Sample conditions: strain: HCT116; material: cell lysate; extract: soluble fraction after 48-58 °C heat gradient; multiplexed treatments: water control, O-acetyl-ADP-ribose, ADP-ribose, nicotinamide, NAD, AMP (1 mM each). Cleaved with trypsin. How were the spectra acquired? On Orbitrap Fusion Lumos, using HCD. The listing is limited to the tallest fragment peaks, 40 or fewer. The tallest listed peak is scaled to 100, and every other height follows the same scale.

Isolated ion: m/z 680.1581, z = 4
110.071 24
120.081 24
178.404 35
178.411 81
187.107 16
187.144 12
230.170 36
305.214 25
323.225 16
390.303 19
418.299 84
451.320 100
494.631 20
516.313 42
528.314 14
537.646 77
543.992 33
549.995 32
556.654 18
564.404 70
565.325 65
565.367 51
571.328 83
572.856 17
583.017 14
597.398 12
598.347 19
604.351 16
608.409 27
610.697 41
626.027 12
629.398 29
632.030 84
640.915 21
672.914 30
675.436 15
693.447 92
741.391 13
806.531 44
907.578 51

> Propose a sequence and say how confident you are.
1. [+304.2071]-FLM[+15.9949]K[+304.2071]LSHETVTIELK[+304.2071] (prob. 98%)

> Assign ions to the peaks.
| m/z | ion |
|---|---|
| 451.32 | y1 |
| 564.40 | y2 |
| 693.45 | y3 |
| 806.53 | y4 |
| 907.58 | y5 |
| 565.37 | b2 |
| 572.86 | b4^2 |
| 629.40 | b5^2 |
| 672.91 | b6^2 |
| 494.63 | b7^3 |
| 537.65 | b8^3 |
| 571.33 | b9^3 |
| 604.35 | b10^3 |
| 675.44 | y3-H2O |
| 110.07 | immonium H |
| 120.08 | immonium F |
| 305.21 | tag ion |

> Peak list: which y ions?
y1, y2, y3, y4 and y5.

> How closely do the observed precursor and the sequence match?
Calc. m/z 680.1578, error +0.5 ppm.